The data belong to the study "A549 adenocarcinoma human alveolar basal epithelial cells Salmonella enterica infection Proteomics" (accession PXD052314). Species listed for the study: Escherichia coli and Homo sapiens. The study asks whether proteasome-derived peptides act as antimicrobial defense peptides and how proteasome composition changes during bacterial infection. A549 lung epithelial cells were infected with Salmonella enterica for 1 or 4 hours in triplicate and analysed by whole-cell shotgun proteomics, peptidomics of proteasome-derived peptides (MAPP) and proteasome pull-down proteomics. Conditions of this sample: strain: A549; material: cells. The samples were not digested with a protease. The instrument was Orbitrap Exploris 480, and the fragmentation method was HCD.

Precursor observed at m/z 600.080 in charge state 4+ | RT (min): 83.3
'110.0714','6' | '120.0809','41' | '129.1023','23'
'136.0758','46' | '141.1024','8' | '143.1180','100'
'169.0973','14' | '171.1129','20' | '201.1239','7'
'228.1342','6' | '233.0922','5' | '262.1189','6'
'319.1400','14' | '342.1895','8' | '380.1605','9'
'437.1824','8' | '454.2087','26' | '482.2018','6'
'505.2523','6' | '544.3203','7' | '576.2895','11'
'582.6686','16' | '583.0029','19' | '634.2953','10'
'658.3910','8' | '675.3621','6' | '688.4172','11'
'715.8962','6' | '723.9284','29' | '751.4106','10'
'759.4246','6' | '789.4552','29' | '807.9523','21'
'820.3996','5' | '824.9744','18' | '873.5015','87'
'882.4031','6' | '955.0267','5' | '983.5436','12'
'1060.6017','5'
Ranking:
1) GIGGFGYPAMAAINARKMKFALL (90%)
Modified residues: none; Chemical formula: C111H177N29O26S2; Share of listed intensity explained: 73%; Bonds covered: 9 of 22; Source protein: Protein disulfide-isomerase A6 (PDIA6, Q15084); Position in protein: 350-372; Species: Homo sapiens; Measured neutral mass: 2396.291 Da
Ion assignments: 120.0809: Imm-F, 136.0758: Imm-Y, 141.1024: PA-CO internal, 143.1180: a2, 169.0973: PA internal, 171.1129: b2, 228.1342: b3, 262.1189: GGF internal, 319.1400: GGFG internal, 342.1895: NAR internal, 582.6686: y16(3+), 583.0029: y16(3+) M+1, 634.2953: b7-H2O, 688.4172: y12(2+), 723.9284: y13(2+), 789.4552: y14(2+), 820.3996: b9, 824.9744: y15(2+), 873.5015: y16(2+), 955.0267: y17(2+), 983.5436: y18(2+)